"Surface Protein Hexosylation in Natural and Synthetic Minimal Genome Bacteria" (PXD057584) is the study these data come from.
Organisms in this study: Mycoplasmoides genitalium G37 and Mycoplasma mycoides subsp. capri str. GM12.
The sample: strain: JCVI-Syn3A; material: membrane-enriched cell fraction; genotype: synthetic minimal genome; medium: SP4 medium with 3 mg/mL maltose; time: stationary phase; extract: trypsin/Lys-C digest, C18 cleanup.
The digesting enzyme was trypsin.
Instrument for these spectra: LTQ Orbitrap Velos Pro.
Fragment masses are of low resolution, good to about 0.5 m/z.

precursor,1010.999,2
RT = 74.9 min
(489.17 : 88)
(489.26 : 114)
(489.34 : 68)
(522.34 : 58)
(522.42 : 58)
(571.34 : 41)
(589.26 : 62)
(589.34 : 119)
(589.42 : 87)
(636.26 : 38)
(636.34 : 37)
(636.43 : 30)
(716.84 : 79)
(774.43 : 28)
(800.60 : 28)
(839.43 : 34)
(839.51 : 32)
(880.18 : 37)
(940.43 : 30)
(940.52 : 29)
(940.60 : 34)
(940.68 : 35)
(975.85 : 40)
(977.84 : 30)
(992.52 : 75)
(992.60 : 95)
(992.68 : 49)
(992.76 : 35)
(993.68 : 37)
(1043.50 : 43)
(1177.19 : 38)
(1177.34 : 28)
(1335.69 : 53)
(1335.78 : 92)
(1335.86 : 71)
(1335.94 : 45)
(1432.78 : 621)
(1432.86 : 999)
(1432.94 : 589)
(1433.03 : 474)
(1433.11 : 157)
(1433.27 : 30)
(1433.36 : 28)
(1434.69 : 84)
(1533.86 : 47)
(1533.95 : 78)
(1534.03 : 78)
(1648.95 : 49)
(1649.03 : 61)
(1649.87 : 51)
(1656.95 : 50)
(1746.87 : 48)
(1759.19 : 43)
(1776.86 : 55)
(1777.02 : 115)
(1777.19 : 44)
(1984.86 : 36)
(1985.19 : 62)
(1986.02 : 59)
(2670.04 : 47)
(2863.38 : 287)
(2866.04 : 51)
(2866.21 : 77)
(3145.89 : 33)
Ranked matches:
1) MLQDTPPNIATSEYLAEK - fairly high, 90%
Calculated monoisotopic mass: 2019.9823 Da; Bond coverage: 7 of 17; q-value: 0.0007
Explained peaks: 571.34 b5-H2O; 589.34 b5; 839.43 y7; 880.18 y16-H2O++; 940.68 y8; 992.60 b9-H2O; 1335.78 y12; 1432.86 y13; 1534.03 y14; 1649.03 y15; 1649.87 y15 M+1; 1656.95 b15-H2O; 1759.19 y16-H2O; 1777.02 y16